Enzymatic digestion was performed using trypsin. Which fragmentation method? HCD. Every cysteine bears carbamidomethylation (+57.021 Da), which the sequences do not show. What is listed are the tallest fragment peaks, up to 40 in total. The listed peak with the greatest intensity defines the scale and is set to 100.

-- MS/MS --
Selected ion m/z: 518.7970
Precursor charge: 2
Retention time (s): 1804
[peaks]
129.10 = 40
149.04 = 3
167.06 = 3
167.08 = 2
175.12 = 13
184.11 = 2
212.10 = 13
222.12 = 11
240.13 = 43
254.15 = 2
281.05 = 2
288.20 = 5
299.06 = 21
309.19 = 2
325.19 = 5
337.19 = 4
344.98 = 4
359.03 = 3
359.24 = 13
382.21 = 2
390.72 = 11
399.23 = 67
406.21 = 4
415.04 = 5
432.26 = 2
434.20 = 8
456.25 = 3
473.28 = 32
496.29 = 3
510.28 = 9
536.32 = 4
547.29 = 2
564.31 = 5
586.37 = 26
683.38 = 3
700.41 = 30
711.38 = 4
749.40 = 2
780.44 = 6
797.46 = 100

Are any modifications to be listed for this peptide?
Yes (cyclisation to pyroglutamate on the N-terminus).

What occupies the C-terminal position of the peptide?
Residue: arginine (R).

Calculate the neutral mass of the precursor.
The m/z less the proton mass (1.00728), all multiplied by 2, is 1035.579 Da.

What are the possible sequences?
(pyro)-QKPNLNAIR
Estimated confidence: high

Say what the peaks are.
mz,ion
175.12,y1+
288.20,y2+
359.24,y3+
473.28,y4+
586.37,y5+
700.41,y6+
797.46,y7+
399.23,y7++
240.13,b2+
337.19,b3+
564.31,b5+
749.40,b7+
456.25,y4-NH3+
683.38,y6-NH3+
780.44,y7-NH3+
390.72,y7-NH3++
222.12,b2-H2O+
434.20,b4-NH3+
547.29,b5-NH3+
309.19,a3+
536.32,a5+
510.28,prec-NH3++
184.11,internal-PN-CO
212.10,internal-PN
325.19,internal-PNL

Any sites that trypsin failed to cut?
Missed sites: 0.

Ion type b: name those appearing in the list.
b2, b3, b5 and b7.